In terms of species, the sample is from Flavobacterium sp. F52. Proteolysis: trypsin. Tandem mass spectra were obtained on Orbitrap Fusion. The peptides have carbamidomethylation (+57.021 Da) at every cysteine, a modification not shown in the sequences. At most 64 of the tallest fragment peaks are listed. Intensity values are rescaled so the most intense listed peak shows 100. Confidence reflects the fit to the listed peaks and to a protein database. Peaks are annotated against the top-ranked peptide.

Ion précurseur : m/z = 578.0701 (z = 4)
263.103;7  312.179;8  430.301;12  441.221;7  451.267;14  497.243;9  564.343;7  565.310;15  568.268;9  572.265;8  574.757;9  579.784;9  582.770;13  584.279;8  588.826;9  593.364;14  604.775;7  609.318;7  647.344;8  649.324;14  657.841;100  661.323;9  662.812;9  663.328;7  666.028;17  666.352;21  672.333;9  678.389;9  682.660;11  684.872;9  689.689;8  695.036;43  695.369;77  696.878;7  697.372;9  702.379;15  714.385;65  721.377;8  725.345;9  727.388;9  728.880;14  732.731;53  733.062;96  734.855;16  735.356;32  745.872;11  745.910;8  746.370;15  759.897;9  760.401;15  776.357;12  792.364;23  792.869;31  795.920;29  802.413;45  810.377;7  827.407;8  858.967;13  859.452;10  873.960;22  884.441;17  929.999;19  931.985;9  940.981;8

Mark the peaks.
mz,ion
430.30,y4
593.36,y5 +Y
588.83,y10++
702.38,y12++ +VQ
759.90,y13++ +D
930.00,y16++ +INL
666.03,y17+++ +H
695.04,y18+++ +S
732.73,y19+++ +L
451.27,b4
564.34,b5 +I
678.39,b6 +N
728.88,b13++
802.41,b14++ +F
858.97,b15++ +I
931.99,b16-NH3++
695.37,y18+++ isotope
733.06,y19+++ isotope
760.40,y13++ isotope

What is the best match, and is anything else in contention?
ILSHINLDVQHGEFIYIIGK
Confidence: 99%

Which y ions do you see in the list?
y4, y5, y10, y12, y13, y16, y17, y18 and y19.

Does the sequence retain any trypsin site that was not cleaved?
It has none.

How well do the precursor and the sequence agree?
The error is -2.9 ppm, given a calculated m/z of 578.0718.